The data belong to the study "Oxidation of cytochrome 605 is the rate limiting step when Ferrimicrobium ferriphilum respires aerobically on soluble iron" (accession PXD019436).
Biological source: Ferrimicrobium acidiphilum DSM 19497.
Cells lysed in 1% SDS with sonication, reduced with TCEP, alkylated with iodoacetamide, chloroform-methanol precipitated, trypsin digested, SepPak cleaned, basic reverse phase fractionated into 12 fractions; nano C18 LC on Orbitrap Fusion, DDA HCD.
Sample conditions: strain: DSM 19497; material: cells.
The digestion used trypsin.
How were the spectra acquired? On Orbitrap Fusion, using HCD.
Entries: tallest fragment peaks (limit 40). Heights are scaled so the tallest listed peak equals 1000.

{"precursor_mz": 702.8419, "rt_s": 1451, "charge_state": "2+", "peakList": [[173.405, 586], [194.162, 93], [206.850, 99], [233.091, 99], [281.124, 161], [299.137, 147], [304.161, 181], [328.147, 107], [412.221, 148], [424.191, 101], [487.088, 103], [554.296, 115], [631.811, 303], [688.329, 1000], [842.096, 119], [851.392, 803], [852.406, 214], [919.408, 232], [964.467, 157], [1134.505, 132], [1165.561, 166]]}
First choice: AAPSNIYPTADER
Reliability: 0.99
Runners-up: -
Calculated monoisotopic mass: 1403.6681 Da | Share of listed intensity explained: 65% | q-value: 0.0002 | Source protein: Succinyl-CoA:(R)-benzylsuccinate CoA-transferase subunit BbsF (bbsF1, A0A0D8FV37) | Residues: 235-247 | Measured neutral mass: 1403.669 Da | Order taken from the database: S4-N5, P8-D11, E12-R13
Ions assigned: y2 304.161, y6 688.329, y7 851.392, y8 964.467, y10 1165.561, y11++ 631.811, b6 554.296, b5-NH3 424.191, int. PSN-H2O 281.124, int. PSN 299.137, int. PSNI 412.221